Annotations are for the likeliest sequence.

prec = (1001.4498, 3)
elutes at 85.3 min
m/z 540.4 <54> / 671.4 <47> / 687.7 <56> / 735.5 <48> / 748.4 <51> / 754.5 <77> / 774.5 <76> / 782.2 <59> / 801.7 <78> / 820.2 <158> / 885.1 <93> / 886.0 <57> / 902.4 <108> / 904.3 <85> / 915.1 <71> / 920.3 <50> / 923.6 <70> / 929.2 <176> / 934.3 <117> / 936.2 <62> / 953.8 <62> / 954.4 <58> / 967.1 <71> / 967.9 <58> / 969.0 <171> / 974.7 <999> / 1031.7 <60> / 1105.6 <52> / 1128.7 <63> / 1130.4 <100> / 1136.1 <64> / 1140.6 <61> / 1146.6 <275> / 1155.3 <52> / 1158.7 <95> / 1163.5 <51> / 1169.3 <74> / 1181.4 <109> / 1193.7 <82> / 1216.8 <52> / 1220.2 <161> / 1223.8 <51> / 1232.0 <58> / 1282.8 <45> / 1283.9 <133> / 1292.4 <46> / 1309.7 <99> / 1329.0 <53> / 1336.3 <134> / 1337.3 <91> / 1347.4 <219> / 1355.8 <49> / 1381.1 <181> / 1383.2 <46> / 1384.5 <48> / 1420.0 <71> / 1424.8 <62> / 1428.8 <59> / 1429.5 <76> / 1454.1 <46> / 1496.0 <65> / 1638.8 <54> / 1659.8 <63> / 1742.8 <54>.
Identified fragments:
540.4: y(4)
902.4: y(7)
1146.6: y(9)
1309.7: y(10)
1424.8: y(11)
748.4: y(12)^2
885.1: y(14)^2
1163.5: y(19)^2
1220.2: y(20)^2
1381.1: y(23)^2
1105.6: b(10)
754.5: b(13)^2
929.2: b(16)^2
1158.7: b(20)^2
1232.0: b(21)^2
1282.8: b(22)^2
1347.4: b(23)^2
Putative peptide: ELSSFIDKGQELC(cam)ADYS(fo)ENTFTEYK
Match confidence: 85%
Modified residues: carbamidomethylation on C13 and formylation on S17 | Chemical formula: C131H192N30O49S | Intensity explained: 30% | Backbone bonds with an ion: 14 of 24 | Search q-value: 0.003 | Organism: Homo sapiens | Precursor neutral mass: 3001.328 Da | Order taken from the database: E1-L2, S3-F5, D7-Q10, L12-C13, S17-E18, N19-T20, Y24-K25

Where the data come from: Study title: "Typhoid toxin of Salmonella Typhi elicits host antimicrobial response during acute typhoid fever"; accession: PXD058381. The specimen is from Homo sapiens. Plasma immunodepleted of 14 abundant proteins (MARS-14), acetone precipitated, S-Trap trypsin digestion; nanoLC (125 min gradient, C18) on Orbitrap Elite, label-free quantification with MaxQuant. Recorded for this sample: material: blood plasma, immunodepleted of 14 abundant proteins. The enzyme used for digestion was trypsin. Fragmentation was carried out by CID, with LTQ Orbitrap Elite as the instrument. Fragments were measured at unit resolution, so match them within 0.5 m/z.